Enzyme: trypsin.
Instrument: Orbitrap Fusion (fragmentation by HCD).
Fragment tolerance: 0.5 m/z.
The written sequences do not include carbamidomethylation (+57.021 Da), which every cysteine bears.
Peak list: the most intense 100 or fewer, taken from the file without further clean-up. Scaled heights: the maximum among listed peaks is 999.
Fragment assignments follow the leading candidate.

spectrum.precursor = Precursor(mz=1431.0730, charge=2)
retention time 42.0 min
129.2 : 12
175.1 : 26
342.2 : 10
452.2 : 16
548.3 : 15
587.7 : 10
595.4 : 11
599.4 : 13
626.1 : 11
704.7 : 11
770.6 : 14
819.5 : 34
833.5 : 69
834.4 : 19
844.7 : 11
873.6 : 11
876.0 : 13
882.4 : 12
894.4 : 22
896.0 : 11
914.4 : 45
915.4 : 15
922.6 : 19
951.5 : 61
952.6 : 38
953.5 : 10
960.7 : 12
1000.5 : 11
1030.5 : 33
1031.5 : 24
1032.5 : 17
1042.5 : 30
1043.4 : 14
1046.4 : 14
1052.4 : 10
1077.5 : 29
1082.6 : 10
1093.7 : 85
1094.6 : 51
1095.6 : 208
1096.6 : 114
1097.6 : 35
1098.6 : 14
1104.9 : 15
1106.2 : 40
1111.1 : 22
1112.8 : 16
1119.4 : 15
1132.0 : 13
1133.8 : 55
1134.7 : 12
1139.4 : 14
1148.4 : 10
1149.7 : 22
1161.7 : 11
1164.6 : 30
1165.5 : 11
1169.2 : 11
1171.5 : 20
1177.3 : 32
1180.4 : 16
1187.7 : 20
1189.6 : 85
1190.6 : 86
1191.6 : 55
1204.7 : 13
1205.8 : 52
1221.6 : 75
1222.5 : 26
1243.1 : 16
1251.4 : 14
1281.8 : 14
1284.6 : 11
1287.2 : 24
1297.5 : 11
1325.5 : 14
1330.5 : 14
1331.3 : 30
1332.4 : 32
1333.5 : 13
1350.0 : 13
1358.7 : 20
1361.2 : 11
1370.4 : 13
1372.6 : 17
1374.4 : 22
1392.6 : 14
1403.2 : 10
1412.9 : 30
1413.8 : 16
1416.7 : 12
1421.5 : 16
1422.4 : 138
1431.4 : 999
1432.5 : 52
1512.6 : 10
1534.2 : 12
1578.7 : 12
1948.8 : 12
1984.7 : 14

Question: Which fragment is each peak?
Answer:
1422.4,precursor-H2O++
1190.6,a15
1221.6,y13
1133.8,y27++
914.4,y10
1332.4,b17
1177.3,y28++
1164.6,y12
1077.5,y11
1222.5,y13 M+1
175.1,y1
1287.2,y30++
894.4,y21++
1374.4,y32++
1358.7,y14
915.4,y10 M+1
1104.9,y26++
1330.5,y31++
1333.5,b17 M+1
1165.5,y12 M+1
626.1,y6
1512.6,y17-NH3

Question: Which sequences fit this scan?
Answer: GGSSYGSGGGSYGSGGGGGGHGSYGSGSSSGGYR
How sure: secure
Could also be: none in contention

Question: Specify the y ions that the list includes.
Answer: y1, y6, y10, y11, y12, y13, y14, y21, y26, y27, y28, y30, y31 and y32.

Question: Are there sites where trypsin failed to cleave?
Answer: None.

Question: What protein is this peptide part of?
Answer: Keratin, type II cytoskeletal 1 (KRT1, P04264), residues 555 to 588.

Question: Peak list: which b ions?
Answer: b17.